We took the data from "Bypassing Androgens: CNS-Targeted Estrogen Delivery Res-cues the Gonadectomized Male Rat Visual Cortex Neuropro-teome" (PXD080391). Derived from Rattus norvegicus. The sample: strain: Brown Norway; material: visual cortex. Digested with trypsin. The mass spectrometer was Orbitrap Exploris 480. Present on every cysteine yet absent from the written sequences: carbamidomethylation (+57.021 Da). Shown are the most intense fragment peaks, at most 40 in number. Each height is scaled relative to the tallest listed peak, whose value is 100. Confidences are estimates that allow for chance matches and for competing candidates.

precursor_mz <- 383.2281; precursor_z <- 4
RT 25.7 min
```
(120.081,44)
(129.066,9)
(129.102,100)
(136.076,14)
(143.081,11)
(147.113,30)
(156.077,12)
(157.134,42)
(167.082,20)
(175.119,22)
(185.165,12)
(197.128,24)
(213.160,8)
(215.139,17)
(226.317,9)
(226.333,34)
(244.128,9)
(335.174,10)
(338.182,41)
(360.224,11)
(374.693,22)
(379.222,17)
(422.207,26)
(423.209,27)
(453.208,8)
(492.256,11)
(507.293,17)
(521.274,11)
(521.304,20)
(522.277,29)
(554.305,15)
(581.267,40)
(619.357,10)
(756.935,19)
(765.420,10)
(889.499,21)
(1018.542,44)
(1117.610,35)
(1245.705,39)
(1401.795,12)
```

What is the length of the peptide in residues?
13 residues in total.

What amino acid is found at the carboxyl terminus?
Arginine (R).

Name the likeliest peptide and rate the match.
KGVKVENRPFLSR
Confidence: almost certain

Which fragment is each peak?
120.081 imm. F
175.119 y1
619.357 y5
889.499 y7
1018.542 y8
1117.610 y9
1245.705 y10
1401.795 y12

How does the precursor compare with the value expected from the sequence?
m/z (calc) = 383.2282; error = -0.3 ppm.

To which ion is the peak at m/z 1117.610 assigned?
The peak at m/z 1117.610 is the ion y9, which here means the last 9 residues (VENRPFLSR), charge 1+.

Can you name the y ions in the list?
y1, y5, y7, y8, y9, y10 and y12.